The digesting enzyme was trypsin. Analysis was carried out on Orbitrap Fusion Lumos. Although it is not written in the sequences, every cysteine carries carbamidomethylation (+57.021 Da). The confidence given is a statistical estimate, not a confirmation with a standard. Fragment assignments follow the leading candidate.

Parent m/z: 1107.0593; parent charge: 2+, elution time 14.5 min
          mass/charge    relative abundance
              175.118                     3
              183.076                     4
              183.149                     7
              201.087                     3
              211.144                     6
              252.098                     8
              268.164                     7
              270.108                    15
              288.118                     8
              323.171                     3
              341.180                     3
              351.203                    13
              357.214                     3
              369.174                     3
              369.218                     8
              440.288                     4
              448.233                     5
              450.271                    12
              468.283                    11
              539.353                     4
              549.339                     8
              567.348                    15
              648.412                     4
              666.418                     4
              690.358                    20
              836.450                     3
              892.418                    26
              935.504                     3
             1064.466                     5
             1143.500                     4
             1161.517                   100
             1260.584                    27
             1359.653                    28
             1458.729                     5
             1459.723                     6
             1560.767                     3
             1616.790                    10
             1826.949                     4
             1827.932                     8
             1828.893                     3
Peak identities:
1161.517,y10
1359.653,y12
1260.584,y11
892.418,y7
690.358,y5
567.348,int PLGTVV
270.108,b3-H2O
468.283,int PLGTV
1616.790,y15
288.118,b3
268.164,int PLG
183.149,int PL-CO
1459.723,y13 M+1
211.144,int PL
1458.729,y13
1064.466,y9
448.233,y3
1143.500,y10-H2O
183.076,b2-H2O
369.174,b4-H2O
836.450,b9-H2O
175.118,y1
201.087,b2
357.214,int GTVV
Peptide call: EASVPLGTVVVPGDSDLELCR
Assignment confidence: 99%
PTMs: only the fixed ones | Formula: C94H157N25O34S | Mass error: -0.2 ppm | Bonds covered: 12 of 20 | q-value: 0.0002 | Measured neutral mass: 2212.104 Da | Stretches of unproven order: E1-A2, V4-L6, G7-T8, G13-D14, S15-D16, L17-E18, L19-C20